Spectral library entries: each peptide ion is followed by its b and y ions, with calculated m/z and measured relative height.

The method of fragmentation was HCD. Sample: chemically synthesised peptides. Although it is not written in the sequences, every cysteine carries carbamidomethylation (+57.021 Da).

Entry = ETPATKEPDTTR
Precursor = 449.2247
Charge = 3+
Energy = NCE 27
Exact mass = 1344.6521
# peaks
231.098 : 1041 "b2"
295.151 : 1667 "y5^2+"
377.214 : 1250 "y3"
423.719 : 834 "y7^2+"
474.243 : 2500 "y8^2+"
492.241 : 625 "y4"
509.762 : 2917 "y9^2+"
558.288 : 10000 "y10^2+"
589.294 : 2917 "y5"
718.337 : 1250 "y6"
846.432 : 417 "y7"
947.479 : 417 "y8"

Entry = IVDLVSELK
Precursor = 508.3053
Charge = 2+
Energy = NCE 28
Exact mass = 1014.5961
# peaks
147.113 : 100 "y1"
213.160 : 2800 "b2"
260.197 : 400 "y2"
328.187 : 1300 "b3"
389.239 : 100 "y3"
441.271 : 300 "b4"
476.271 : 900 "y4"
575.340 : 1100 "y5"
688.424 : 1000 "y6"
803.451 : 10000 "y7"
902.519 : 2100 "y8"

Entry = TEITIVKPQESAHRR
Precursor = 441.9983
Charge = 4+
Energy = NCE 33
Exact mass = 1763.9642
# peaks
175.119 : 1300 "y1"
231.098 : 3701 "b2"
313.678 : 600 "y5^2+"
327.506 : 400 "y8^3+"
344.182 : 300 "b3"
370.204 : 600 "y9^3+"
378.199 : 200 "y6^2+"
403.227 : 400 "y10^3+"
440.921 : 700 "y11^3+"
442.228 : 1100 "y7^2+"
445.229 : 100 "b4"
474.604 : 2500 "y12^3+"
490.755 : 9800 "y8^2+"
512.299 : 700 "y13^3+"
554.802 : 5098 "y9^2+"
555.313 : 2700 "y14^3+"
604.336 : 10000 "y10^2+"
626.348 : 400 "y5"
660.878 : 3501 "y11^2+"
711.402 : 3701 "y12^2+"
755.391 : 100 "y6"
980.502 : 400 "y8"

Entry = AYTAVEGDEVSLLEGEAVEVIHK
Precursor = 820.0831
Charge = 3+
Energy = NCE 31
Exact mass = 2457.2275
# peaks
147.113 : 1200 "y1"
235.108 : 7300 "b2"
284.172 : 5200 "y2"
336.155 : 4900 "b3"
397.256 : 3601 "y3"
407.193 : 2600 "b4"
496.324 : 2100 "y4"
506.261 : 1200 "b5"
625.367 : 3601 "y5"
635.304 : 500 "b6"
668.877 : 500 "y12^2+"
724.435 : 2700 "y6"
795.472 : 3201 "y7"
912.473 : 1300 "y17^2+"
924.515 : 1600 "y8"
976.994 : 1700 "y18^2+"
981.536 : 10000 "y9"
1026.528 : 600 "y19^2+"
1035.463 : 500 "b10"
1062.047 : 700 "y20^2+"
1110.579 : 9302 "y10"
1112.571 : 1200 "y21^2+"
1223.663 : 6602 "y11"
1336.747 : 2700 "y12"
1423.779 : 6499 "y13"
1522.848 : 1000 "y14"

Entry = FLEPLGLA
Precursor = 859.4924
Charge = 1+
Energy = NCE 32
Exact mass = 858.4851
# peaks
203.139 : 300 "y2"
260.160 : 700 "y3"
261.160 : 2600 "b2"
373.245 : 400 "y4"
390.202 : 1200 "b3"
470.297 : 10000 "y5"
487.255 : 600 "b4"
599.340 : 500 "y6"
600.339 : 200 "b5"
657.361 : 1100 "b6"
770.445 : 800 "b7"

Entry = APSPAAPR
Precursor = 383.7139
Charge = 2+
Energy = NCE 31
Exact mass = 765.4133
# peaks
169.097 : 3101 "b2"
175.119 : 400 "y1"
256.129 : 1100 "b3"
256.153 : 9102 "y5^2+"
272.172 : 600 "y2"
299.669 : 600 "y6^2+"
343.209 : 1700 "y3"
348.195 : 1400 "y7^2+"
414.246 : 3401 "y4"
424.219 : 100 "b5"
511.299 : 10000 "y5"
598.331 : 7998 "y6"
695.383 : 700 "y7"

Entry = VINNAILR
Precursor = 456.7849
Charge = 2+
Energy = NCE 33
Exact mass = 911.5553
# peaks
175.119 : 1300 "y1"
213.160 : 1000 "b2"
288.203 : 700 "y2"
327.203 : 100 "b3"
401.287 : 800 "y3"
472.324 : 1100 "y4"
512.283 : 100 "b5"
586.367 : 1801 "y5"
700.410 : 10000 "y6"
813.494 : 1300 "y7"

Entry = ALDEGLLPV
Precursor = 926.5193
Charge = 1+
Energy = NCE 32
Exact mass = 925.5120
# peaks
185.128 : 2100 "b2"
215.139 : 7202 "y2"
300.155 : 7798 "b3"
328.223 : 1899 "y3"
429.198 : 800 "b4"
486.219 : 10000 "b5"
599.304 : 8799 "b6"
712.388 : 500 "b7"

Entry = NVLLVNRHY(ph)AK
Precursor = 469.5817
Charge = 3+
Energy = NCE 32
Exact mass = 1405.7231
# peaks
147.113 : 800 "y1"
214.119 : 1899 "b2"
218.150 : 900 "y2"
327.203 : 500 "b3"
377.673 : 200 "y5^2+"
434.695 : 1000 "y6^2+"
440.287 : 100 "b4"
461.180 : 1000 "y3"
484.229 : 3701 "y7^2+"
540.771 : 7998 "y8^2+"
597.313 : 10000 "y9^2+"
598.238 : 400 "y4"
646.847 : 700 "y10^2+"
754.340 : 300 "y5"
868.383 : 1100 "y6"
967.451 : 1200 "y7"
1080.535 : 300 "y8"

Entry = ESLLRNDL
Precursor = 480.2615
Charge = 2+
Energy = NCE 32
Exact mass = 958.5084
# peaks
217.082 : 1100 "b2"
315.682 : 200 "y5^2+"
330.166 : 400 "b3"
517.273 : 10000 "y4"
630.357 : 9502 "y5"
743.441 : 3000 "y6"
830.473 : 1100 "y7"

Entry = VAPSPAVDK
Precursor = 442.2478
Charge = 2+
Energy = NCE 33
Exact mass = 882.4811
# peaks
147.113 : 900 "y1"
171.113 : 2100 "b2"
262.140 : 1500 "y2"
265.153 : 1700 "y5^2+"
268.166 : 1200 "b3"
308.669 : 200 "y6^2+"
355.198 : 500 "b4"
357.195 : 5098 "y7^2+"
361.208 : 1400 "y3"
392.714 : 100 "y8^2+"
432.245 : 900 "y4"
452.250 : 800 "b5"
529.298 : 10000 "y5"
616.330 : 3899 "y6"
713.383 : 3501 "y7"
784.420 : 400 "y8"

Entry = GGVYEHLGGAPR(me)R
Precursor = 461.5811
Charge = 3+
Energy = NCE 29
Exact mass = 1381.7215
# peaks
115.050 : 100 "b2"
175.119 : 400 "y1"
214.119 : 800 "b3"
314.188 : 900 "y6^2+"
370.730 : 1200 "y7^2+"
439.259 : 4099 "y8^2+"
442.288 : 200 "y3"
503.781 : 4500 "y9^2+"
585.312 : 10000 "y10^2+"
627.369 : 400 "y6"
634.847 : 900 "y11^2+"
643.283 : 100 "b6"
663.357 : 100 "y12^2+"
740.453 : 200 "y7"

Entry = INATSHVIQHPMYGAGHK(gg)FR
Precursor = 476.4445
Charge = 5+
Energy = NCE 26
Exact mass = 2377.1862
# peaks
228.134 : 1400 "b2"
322.187 : 1400 "y2"
351.196 : 600 "y4^2+"
379.706 : 700 "y5^2+"
426.545 : 7402 "y10^3+"
443.736 : 700 "y7^2+"
472.231 : 1899 "y11^3+"
525.267 : 3899 "y8^2+"
552.612 : 1200 "y13^3+"
564.325 : 2700 "y3"
585.635 : 1400 "y14^3+"
590.788 : 2500 "y9^2+"
631.321 : 3601 "y15^3+"
639.314 : 10000 "y10^2+"
660.332 : 2700 "y16^3+"
694.015 : 3000 "y17^3+"
758.406 : 1000 "y5"
828.415 : 1100 "y13^2+"
829.443 : 1200 "y6"
877.949 : 1200 "y14^2+"
886.464 : 1700 "y7"

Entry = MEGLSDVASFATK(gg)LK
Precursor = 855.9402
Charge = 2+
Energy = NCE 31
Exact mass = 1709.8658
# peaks
147.113 : 700 "y1"
260.197 : 900 "y2"
261.090 : 3601 "b2"
318.112 : 7798 "b3"
431.196 : 1300 "b4"
502.335 : 1200 "y3"
518.228 : 700 "b5"
603.382 : 2200 "y4"
633.255 : 1300 "b6"
640.846 : 300 "y11^2+"
674.420 : 2300 "y5"
725.899 : 700 "y13^2+"
732.323 : 500 "b7"
803.360 : 500 "b8"
821.488 : 2200 "y6"
908.520 : 6099 "y7"
979.557 : 10000 "y8"
1078.625 : 2500 "y9"
1193.652 : 2900 "y10"
1280.684 : 6001 "y11"
1393.769 : 200 "y12"
1450.790 : 1200 "y13"
1579.833 : 200 "y14"